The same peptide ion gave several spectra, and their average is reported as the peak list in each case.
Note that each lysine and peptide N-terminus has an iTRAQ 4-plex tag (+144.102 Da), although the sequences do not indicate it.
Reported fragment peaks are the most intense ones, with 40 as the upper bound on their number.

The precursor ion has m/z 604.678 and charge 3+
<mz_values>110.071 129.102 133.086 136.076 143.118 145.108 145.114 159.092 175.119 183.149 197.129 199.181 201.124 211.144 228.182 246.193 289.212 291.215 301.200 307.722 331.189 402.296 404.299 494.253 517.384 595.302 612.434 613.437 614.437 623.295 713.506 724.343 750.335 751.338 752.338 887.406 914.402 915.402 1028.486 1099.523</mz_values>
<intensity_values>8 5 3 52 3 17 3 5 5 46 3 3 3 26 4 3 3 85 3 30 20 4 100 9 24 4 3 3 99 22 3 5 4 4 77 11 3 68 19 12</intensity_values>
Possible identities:
1. WYEEYLAVPIIK - high, 99%
Chemical formula: C84[13C]6H134N16[15N]2O21 | Intensity explained: 92% | Cleavages seen: 11 of 11 | Species: Plasmodium falciparum | Residues the ladder does not order: none
Peaks accounted for:
| m/z | ion |
|---|---|
| 404.299 | y2 |
| 614.437 | y4 |
| 291.215 | y1 |
| 752.338 | b4 |
| 915.402 | b5 |
| 136.076 | immonium Y |
| 183.149 | int PI-CO |
| 307.722 | y4²⁺ |
| 211.144 | int PI |
| 517.384 | y3 |
| 623.295 | b3 |
| 331.189 | b1 |
| 1028.486 | b6 |
| 145.108 | intact tag |
| 1099.523 | b7 |
| 887.406 | a5 |
| 494.253 | b2 |
| 159.092 | immonium W |
| 724.343 | a4 |
| 595.302 | a3 |
| 713.506 | y5 |
| 197.129 | int VP |

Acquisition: The biological source of the sample is Plasmodium falciparum. Dissociation method: HCD.